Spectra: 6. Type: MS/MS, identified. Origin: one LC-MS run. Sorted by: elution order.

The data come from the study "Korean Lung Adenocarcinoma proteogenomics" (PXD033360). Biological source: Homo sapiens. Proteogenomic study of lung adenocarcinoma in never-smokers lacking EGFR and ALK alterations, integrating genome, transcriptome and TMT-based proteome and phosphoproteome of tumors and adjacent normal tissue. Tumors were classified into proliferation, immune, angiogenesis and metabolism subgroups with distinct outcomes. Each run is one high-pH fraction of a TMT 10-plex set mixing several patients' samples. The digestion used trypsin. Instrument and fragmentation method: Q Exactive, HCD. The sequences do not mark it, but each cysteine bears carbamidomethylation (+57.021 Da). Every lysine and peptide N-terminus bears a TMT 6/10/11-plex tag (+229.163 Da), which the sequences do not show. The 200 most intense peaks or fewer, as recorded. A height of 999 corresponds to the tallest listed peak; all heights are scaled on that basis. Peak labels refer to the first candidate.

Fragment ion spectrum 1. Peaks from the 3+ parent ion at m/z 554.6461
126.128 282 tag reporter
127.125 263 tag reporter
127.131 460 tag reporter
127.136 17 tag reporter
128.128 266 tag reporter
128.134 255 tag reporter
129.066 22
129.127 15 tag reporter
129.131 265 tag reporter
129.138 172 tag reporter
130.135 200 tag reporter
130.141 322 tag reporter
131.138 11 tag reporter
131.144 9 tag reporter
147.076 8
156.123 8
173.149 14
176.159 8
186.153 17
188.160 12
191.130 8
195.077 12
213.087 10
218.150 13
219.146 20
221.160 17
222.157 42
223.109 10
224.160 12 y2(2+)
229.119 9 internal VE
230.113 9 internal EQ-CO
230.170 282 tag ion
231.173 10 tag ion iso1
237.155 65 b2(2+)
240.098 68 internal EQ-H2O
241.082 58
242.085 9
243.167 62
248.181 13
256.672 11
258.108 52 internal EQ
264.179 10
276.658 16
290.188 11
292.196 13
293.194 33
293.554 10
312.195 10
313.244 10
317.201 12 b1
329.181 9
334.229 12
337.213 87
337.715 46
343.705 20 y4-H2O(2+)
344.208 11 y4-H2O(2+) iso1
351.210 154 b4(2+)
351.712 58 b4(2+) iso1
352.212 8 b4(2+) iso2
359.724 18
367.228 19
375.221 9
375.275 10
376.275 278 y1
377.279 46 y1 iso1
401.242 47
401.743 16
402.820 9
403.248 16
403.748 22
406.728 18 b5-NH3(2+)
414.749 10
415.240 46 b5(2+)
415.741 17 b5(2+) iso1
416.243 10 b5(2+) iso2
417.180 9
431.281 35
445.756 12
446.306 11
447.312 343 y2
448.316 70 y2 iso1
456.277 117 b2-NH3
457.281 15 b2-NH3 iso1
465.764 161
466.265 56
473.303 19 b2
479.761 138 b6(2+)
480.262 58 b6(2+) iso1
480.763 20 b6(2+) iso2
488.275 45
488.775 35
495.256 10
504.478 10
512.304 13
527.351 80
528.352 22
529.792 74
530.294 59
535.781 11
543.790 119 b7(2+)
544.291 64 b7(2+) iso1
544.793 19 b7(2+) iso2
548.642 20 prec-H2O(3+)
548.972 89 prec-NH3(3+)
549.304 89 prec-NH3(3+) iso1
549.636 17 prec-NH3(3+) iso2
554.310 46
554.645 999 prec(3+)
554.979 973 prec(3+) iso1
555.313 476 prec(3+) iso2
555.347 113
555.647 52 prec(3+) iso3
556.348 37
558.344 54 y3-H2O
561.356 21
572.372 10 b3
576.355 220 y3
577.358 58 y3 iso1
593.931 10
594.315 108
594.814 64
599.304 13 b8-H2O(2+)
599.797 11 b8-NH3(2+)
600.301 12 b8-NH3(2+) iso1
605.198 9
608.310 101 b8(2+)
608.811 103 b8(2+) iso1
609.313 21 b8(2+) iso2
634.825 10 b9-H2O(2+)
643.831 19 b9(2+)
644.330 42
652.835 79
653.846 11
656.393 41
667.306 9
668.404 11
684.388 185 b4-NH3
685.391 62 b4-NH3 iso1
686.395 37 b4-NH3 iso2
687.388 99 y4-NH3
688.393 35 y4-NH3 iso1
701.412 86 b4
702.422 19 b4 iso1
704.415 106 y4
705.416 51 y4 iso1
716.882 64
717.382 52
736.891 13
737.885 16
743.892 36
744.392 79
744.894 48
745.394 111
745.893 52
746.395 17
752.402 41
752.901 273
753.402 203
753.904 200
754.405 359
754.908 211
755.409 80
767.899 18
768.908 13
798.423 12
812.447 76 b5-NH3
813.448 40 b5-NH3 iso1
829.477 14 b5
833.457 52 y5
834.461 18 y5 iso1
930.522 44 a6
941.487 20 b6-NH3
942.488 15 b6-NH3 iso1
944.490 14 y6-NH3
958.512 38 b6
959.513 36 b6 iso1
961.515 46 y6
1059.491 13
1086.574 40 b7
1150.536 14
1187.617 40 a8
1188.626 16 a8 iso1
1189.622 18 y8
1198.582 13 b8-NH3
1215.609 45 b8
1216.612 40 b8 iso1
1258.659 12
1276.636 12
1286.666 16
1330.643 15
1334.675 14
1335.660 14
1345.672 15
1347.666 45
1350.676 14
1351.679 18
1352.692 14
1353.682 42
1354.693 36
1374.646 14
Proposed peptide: SRVEQEQEAK
Estimated probability: 99%

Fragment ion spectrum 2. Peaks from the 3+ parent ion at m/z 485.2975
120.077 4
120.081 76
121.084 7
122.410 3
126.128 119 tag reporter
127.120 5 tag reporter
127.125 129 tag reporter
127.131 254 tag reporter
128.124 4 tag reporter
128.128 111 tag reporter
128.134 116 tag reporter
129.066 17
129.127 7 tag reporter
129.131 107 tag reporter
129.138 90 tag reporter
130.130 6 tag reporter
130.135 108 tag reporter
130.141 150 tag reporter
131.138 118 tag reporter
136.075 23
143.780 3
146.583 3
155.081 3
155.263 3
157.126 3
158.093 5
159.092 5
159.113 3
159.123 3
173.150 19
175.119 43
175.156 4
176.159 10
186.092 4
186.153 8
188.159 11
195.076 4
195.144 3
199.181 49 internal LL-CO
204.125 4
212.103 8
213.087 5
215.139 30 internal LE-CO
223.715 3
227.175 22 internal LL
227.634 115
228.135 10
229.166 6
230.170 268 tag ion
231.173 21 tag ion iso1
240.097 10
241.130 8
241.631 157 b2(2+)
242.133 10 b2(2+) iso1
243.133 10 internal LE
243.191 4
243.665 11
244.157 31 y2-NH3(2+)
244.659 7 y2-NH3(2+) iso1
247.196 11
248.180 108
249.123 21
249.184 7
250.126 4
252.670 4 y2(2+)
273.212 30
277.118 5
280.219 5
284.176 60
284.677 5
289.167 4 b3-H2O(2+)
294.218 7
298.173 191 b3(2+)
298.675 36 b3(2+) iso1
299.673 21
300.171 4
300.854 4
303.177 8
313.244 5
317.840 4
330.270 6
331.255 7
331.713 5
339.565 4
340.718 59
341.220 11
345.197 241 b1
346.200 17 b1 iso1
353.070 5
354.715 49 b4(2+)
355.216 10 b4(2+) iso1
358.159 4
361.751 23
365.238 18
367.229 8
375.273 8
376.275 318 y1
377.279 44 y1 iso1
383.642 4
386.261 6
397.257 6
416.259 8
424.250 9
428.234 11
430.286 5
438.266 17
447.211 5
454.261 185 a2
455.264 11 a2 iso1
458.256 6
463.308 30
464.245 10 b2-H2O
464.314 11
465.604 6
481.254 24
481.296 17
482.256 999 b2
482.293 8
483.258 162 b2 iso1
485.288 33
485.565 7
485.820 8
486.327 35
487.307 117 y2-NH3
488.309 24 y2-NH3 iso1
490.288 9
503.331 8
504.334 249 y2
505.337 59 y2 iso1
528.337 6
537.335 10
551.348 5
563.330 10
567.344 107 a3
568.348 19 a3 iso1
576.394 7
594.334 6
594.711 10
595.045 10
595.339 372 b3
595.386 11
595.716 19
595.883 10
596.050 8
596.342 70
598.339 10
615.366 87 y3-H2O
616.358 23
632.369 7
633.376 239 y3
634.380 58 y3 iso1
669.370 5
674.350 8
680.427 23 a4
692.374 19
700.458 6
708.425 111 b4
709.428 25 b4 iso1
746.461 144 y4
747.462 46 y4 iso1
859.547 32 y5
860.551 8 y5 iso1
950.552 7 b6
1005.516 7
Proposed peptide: DHLLLEQK
Estimated probability: 99%

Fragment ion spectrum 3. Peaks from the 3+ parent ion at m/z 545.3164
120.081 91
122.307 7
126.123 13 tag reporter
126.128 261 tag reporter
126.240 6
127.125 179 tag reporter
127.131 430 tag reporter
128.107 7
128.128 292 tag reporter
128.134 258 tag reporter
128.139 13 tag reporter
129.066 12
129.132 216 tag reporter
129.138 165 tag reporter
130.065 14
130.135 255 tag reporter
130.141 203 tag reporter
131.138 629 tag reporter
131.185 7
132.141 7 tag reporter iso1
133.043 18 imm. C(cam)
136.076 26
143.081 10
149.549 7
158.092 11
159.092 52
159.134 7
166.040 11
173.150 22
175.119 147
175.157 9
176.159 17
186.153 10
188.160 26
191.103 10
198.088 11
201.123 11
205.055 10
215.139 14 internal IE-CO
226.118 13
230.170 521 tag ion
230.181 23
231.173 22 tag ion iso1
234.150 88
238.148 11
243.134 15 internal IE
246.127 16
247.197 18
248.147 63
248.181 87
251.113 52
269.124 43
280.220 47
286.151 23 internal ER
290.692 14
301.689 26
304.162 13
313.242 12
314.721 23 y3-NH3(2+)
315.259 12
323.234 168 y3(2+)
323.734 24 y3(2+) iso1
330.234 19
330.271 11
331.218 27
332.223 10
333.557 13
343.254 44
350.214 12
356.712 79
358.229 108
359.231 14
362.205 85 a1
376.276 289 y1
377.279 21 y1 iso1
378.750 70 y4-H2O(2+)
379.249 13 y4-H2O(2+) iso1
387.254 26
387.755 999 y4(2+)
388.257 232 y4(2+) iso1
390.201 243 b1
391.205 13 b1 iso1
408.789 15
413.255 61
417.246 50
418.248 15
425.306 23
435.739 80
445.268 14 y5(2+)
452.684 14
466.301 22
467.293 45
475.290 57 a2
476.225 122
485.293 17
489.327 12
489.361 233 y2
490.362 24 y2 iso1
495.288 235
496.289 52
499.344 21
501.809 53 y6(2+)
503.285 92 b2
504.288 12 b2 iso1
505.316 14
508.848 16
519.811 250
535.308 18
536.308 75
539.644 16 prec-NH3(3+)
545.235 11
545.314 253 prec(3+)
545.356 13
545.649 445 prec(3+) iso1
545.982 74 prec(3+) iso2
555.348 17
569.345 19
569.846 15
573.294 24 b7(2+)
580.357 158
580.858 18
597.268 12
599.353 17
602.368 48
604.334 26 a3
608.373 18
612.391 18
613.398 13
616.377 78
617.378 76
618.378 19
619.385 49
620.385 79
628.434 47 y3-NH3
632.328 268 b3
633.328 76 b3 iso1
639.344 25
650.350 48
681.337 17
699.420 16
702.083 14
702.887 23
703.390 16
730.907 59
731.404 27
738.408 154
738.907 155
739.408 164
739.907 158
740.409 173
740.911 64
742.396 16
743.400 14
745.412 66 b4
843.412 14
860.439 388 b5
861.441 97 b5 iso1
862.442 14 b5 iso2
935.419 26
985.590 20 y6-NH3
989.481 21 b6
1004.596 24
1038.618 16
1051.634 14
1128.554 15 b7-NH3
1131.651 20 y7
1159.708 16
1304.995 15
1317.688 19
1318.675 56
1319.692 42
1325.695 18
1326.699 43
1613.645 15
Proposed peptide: CIELDERLK
Estimated probability: 99%

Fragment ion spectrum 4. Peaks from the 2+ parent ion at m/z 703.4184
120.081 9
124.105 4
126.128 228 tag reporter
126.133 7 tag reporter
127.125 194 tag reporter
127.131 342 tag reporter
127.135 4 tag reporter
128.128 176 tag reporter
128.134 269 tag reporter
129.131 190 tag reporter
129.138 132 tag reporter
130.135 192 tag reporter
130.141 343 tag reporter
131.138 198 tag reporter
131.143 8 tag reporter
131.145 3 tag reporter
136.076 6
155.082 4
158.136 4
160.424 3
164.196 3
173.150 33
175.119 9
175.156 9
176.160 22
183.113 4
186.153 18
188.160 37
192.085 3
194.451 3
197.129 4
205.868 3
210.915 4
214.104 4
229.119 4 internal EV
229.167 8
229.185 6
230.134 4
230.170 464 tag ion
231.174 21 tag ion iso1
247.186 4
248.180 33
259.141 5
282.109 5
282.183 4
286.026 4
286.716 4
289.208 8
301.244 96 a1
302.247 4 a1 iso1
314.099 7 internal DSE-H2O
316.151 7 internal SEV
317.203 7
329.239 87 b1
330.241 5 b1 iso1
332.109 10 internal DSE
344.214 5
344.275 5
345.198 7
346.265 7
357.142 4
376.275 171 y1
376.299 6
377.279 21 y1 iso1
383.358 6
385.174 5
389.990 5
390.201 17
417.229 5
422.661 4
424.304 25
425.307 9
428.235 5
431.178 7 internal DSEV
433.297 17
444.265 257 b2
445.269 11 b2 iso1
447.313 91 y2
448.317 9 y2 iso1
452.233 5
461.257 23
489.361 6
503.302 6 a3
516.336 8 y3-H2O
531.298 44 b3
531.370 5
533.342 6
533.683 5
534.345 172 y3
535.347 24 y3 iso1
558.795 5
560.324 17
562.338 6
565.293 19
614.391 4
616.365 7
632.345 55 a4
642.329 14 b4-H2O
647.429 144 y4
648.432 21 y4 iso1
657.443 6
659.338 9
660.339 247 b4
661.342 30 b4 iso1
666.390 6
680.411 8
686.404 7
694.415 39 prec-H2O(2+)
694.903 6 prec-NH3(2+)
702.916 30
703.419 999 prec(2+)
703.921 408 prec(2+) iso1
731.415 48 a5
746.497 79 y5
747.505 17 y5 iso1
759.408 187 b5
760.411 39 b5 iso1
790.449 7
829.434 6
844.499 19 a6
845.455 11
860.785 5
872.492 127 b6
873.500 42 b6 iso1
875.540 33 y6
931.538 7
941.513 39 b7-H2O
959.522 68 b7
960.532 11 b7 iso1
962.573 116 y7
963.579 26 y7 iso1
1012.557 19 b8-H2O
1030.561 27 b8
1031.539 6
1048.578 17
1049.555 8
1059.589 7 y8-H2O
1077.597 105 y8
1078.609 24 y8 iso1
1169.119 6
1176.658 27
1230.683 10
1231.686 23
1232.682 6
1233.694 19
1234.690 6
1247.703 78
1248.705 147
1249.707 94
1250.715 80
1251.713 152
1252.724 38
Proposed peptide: VDSEVLSAK
Estimated probability: 99%

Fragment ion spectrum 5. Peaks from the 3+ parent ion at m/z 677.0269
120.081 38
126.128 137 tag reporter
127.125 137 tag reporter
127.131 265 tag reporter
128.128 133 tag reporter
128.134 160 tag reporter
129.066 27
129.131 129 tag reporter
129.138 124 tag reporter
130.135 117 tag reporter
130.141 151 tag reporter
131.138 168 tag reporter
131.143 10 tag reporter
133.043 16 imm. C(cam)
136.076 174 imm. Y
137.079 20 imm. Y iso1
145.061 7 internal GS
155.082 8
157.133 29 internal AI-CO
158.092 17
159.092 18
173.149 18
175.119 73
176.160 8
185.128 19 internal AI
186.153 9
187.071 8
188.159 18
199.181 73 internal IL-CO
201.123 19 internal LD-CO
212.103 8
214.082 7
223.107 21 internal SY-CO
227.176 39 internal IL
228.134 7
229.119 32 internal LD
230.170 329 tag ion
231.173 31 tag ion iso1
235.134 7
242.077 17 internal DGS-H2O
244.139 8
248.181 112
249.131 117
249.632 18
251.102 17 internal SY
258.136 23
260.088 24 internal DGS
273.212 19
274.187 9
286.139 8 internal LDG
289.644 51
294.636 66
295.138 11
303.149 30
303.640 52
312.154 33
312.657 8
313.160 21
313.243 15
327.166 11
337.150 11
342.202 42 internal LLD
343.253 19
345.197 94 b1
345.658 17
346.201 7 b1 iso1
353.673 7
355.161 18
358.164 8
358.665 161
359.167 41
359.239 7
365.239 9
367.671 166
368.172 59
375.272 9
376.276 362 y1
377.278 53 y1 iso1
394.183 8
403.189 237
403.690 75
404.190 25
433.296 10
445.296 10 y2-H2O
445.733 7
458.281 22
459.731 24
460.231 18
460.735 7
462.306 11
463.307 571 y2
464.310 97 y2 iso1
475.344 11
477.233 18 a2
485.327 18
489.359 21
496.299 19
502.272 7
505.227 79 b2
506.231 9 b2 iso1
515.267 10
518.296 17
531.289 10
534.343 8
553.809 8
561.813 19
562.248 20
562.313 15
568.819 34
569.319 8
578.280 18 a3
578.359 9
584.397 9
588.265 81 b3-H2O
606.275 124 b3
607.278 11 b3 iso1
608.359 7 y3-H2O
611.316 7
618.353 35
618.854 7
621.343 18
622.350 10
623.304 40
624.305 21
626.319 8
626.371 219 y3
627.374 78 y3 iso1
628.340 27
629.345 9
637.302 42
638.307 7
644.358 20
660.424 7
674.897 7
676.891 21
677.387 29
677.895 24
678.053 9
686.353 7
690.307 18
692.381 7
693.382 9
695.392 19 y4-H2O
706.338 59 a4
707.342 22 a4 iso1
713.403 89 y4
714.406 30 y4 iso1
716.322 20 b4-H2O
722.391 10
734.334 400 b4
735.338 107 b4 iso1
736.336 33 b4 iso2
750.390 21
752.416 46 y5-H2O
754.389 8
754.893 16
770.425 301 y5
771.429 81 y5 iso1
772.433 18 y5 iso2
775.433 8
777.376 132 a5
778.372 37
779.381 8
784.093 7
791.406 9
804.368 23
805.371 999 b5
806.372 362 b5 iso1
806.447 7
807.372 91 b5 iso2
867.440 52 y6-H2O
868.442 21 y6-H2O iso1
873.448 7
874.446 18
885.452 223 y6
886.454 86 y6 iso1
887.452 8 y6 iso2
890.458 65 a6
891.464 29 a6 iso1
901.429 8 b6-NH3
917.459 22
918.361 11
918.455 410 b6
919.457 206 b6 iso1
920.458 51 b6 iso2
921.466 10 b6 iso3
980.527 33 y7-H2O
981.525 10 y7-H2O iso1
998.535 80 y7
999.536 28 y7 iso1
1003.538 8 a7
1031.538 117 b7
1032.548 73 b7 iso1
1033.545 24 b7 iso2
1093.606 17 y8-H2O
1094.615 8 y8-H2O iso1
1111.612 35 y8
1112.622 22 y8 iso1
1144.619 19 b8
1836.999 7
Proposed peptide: DCTQAILLDGSYSK
Estimated probability: 99%

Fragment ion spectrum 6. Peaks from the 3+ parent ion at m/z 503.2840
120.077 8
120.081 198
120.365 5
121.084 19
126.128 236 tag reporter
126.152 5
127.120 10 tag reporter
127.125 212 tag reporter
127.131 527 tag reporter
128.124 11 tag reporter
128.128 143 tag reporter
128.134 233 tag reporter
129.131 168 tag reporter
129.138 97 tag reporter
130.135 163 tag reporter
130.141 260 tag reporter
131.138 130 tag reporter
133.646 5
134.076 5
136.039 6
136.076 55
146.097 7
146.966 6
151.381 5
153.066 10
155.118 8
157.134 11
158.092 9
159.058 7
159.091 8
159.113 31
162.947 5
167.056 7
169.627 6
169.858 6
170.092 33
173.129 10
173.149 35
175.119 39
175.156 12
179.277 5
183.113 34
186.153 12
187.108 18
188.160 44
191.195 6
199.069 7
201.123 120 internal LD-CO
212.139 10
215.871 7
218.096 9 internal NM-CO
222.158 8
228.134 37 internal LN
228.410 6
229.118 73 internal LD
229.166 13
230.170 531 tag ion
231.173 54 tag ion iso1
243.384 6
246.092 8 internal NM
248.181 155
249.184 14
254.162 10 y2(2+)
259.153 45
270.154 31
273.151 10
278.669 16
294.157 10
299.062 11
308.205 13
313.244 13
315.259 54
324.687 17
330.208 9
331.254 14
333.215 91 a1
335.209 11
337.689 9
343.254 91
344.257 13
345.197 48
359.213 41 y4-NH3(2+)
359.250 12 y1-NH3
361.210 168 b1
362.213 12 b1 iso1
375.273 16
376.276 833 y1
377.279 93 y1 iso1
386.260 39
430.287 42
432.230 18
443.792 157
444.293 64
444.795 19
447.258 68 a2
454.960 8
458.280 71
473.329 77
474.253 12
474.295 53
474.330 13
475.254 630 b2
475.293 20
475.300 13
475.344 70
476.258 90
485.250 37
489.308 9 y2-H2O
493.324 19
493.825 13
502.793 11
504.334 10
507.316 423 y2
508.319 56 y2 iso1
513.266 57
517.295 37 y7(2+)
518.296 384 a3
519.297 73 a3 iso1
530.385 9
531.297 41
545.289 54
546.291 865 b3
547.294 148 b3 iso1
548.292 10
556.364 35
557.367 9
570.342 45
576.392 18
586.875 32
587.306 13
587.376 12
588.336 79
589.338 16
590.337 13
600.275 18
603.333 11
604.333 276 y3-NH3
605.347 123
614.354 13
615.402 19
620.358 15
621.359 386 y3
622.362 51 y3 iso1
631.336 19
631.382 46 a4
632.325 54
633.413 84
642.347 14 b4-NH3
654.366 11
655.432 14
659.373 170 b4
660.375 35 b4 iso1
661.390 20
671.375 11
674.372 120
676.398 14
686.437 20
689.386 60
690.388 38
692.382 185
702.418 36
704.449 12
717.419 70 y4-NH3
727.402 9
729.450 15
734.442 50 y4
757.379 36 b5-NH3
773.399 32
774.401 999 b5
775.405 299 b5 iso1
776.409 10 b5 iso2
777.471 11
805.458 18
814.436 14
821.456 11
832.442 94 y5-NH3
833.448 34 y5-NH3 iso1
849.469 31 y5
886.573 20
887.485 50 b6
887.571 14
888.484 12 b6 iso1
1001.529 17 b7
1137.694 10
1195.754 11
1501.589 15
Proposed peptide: MNALDLNMK
Estimated probability: 99%
Probably co-isolated: EVFSIAGTVK [z=3] - b2 458.280, y2 475.344, y3 576.392, b3 605.347, y4 633.413, b4 692.382, y5 704.449